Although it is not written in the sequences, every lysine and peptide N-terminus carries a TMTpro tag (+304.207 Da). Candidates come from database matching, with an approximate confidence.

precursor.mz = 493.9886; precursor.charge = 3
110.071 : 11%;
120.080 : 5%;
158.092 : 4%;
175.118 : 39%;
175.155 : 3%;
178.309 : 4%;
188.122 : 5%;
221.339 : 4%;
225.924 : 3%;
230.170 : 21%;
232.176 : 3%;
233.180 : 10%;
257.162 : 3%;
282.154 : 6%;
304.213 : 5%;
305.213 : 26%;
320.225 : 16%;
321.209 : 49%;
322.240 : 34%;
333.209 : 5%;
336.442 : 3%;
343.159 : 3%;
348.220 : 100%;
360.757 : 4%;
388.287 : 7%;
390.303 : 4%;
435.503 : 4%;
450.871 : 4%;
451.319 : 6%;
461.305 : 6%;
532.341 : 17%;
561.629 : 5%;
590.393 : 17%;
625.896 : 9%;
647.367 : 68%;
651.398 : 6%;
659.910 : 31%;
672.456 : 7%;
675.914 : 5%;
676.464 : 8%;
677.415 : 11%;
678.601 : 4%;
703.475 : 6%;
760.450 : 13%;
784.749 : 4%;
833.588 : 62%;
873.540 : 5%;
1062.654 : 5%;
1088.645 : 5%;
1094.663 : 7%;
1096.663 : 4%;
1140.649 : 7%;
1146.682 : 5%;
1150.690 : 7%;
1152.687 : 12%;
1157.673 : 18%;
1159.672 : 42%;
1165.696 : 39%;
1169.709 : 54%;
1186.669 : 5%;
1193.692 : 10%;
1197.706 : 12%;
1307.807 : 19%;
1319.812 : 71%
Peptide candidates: {"LNDLIKR": "50%", "LNDLLKR": "50%"}
Explained peaks, assuming the first:
ion	m/z
y1-NH3	158.09
y1	175.12
y2 2+	304.21
intact tag	305.21
int(NDL)	343.16
y3 2+	360.76
a1	390.30
b2	532.34
y2-NH3	590.39
b3	647.37
y3-NH3	703.48
b4	760.45
y4	833.59
b5	873.54
y6	1062.65

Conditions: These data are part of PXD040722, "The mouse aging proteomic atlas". The sample was sourced from Mus musculus. Protease used: trypsin. The instrument was Orbitrap Fusion Lumos.